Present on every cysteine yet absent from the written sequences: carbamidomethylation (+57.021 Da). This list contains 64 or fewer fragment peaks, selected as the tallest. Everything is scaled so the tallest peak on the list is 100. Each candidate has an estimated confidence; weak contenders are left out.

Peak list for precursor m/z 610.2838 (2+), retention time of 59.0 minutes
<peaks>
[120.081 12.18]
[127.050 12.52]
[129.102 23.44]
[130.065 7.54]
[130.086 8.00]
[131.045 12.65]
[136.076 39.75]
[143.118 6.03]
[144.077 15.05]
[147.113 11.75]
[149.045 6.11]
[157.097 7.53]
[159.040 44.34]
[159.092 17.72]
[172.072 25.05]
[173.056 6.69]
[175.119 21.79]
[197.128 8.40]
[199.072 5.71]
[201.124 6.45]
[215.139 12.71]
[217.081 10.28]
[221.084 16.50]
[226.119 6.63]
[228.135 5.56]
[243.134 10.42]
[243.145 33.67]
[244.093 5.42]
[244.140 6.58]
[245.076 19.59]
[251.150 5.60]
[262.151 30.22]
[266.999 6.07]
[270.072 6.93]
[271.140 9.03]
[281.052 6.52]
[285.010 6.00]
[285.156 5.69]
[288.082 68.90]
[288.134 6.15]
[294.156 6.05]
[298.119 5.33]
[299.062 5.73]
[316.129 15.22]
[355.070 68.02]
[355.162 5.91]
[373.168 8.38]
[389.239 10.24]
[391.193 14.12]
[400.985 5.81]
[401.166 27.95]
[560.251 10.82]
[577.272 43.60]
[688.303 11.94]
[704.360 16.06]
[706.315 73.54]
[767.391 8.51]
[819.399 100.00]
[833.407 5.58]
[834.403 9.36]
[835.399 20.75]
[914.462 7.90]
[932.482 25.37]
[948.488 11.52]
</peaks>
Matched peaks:
  175.119 y1 +R
  262.151 y2 +S
  391.193 y3 +E
  577.272 y4 +W
  706.315 y5 +E
  819.399 y6 +L
  932.482 y7 +I
  159.040 b1 +(+43.01)-D
  288.082 b2 +E
  401.166 b3 +I
  244.140 y2-H2O
  560.251 y4-NH3
  688.303 y5-H2O
  270.072 b2-H2O
  131.045 a1
  373.168 a3
  199.072 internal ES-H2O
  215.139 internal EI-CO
  217.081 internal ES
  243.134 internal EI
  288.134 internal EW-CO
  298.119 internal EW-H2O
  316.129 internal EW
  159.092 Imm-W
Putative peptide: (+43.01)-DEILEWESR (confidence 0.99)
Theoretical neutral mass: 1218.5517 Da
Error: +1.1 ppm

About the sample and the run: Biological source: Homo sapiens. Conditions of this sample: clinical group: histologically normal; time: adult; material: monocytes; extract: basic reversed-phase peptide fractionation; method: basic reversed-phase fractionation, LTQ Orbitrap Elite; fraction: 15. enzyme=trypsin. The experiment used HCD for fragmentation.